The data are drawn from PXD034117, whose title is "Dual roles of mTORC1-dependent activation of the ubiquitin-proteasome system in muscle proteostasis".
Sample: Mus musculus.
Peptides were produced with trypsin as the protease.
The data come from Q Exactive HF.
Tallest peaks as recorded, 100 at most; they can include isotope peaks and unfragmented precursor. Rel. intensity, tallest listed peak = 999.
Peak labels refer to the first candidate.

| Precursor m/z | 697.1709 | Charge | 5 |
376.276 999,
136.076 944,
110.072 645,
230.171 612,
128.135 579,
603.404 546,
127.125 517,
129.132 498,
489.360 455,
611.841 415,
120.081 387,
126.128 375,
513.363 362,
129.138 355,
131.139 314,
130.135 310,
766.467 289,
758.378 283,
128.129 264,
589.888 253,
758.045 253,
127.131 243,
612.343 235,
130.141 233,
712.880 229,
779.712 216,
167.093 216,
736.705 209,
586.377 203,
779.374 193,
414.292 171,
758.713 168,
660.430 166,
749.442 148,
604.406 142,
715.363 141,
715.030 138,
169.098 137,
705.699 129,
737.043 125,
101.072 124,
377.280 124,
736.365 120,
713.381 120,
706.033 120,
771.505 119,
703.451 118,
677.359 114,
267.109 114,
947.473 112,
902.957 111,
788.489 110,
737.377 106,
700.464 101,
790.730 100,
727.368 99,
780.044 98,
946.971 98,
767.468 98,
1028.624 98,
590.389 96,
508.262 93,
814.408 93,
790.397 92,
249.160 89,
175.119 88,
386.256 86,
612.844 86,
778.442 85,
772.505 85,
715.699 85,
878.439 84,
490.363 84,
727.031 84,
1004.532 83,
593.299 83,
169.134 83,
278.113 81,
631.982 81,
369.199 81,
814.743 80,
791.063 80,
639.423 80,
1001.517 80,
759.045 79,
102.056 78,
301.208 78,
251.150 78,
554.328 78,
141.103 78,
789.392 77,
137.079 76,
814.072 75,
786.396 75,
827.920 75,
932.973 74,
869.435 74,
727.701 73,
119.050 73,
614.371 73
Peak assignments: 376.276 (y1 +K(tmt)) | 489.360 (y2 +L) | 603.404 (y3 +N) | 766.467 (y4 +Y) | 508.262 (b2 +(tmt)-YD) | 554.328 (b5^2+ +K(tmt)IE) | 611.841 (b6^2+ +D) | 677.359 (b7^2+ +M) | 712.880 (b8^2+ +A) | 786.396 (b9^2+ +M(ox)) | 736.365 (b14^3+) | 779.374 (b15^3+ +E) | 586.377 (y3-NH3) | 749.442 (y4-NH3) | 141.103 (int. PA-CO) | 169.098 (int. PA) | 251.150 (int. HL) | 267.109 (int. HE) | 278.113 (int. YN) | 102.056 (immonium E) | 110.072 (immonium H) | 136.076 (immonium Y) | 230.171 (cleaved tag) | 126.128 (tag reporter) | 127.125 (tag reporter) | 127.131 (tag reporter) | 128.129 (tag reporter) | 128.135 (tag reporter) | 129.132 (tag reporter) | 129.138 (tag reporter) | 130.135 (tag reporter) | 130.141 (tag reporter) | 131.139 (tag reporter) | 137.079 (immonium Y isotope) | 377.280 (y1 isotope) | 490.363 (y2 isotope) | 604.406 (y3 isotope) | 612.343 (b6^2+ isotope) | 612.844 (b6^2+ 2nd isotope) | 713.381 (b8^2+ isotope) | 736.705 (b14^3+ isotope) | 737.043 (b14^3+ 2nd isotope) | 737.377 (b14^3+ 3rd isotope) | 767.468 (y4 isotope) | 779.712 (b15^3+ isotope) | 780.044 (b15^3+ 2nd isotope)
Rank 1: (tmt)-YDK(tmt)IEDMAM(ox)M(ox)THLHEPAVLYNLK(tmt)
Confidence in the match: secure
Modified residues: a TMT 6/10/11-plex tag on the N-terminus, a TMT 6/10/11-plex tag on K3, oxidation on M9, oxidation on M10 and a TMT 6/10/11-plex tag on K23 | Formula: C147[13C]12H252N33[15N]3O44S3 | Precursor error: +3.4 ppm | Bond coverage: 12 of 22 | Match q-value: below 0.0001 | Measured neutral mass: 3480.818 Da